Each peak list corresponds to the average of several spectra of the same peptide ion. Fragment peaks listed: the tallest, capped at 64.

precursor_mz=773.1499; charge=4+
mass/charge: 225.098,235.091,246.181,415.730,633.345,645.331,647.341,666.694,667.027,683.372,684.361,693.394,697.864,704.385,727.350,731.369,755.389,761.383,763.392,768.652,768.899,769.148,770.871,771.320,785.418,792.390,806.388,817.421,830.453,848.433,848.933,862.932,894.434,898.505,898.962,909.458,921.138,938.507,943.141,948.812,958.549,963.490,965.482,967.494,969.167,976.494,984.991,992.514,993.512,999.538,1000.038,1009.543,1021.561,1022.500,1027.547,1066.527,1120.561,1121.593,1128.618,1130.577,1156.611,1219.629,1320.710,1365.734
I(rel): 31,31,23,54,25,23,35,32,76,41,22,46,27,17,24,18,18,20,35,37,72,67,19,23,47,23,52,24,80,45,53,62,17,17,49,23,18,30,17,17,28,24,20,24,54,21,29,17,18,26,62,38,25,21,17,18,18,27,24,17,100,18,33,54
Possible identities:
1) ALGSPIRGGEAFHTGC[Carbamidomethyl]IPFYKHFQTAVK (near certain, 99%)
Monoisotopic mass: 3088.5705 Da
Matched intensity: 60%
Bond coverage: 15 of 27
Source protein: Ribonucleoside-diphosphate reductase 1 subunit alpha (nrdA, P00452)
Position in protein: 263-290
Species: Escherichia coli
Labelled peaks: 246.181 y2, 415.730 y7++, 645.331 y16+++, 647.341 b13++, 683.372 y11++, 693.394 y6, 697.864 b14++, 755.389 y27++++, 768.652 prec-H2O++++, 768.899 prec-NH3++++, 769.148 prec-NH3++++ isotope, 806.388 b16++, 830.453 y7, 848.433 y14++, 848.933 y14++ isotope, 862.932 b17++, 898.962 y15++, 921.138 y24+++, 938.507 b10, 948.812 b26+++, 958.549 y8, 967.494 y16++, 969.167 y26+++, 984.991 b19++, 992.514 b11-NH3, 993.512 b11-NH3 isotope, 1009.543 b11, 1066.527 b20++, 1128.618 a12, 1130.577 b21++, 1156.611 b12, 1365.734 y11

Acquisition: Species of origin: Escherichia coli. The technique used to fragment the peptides was HCD.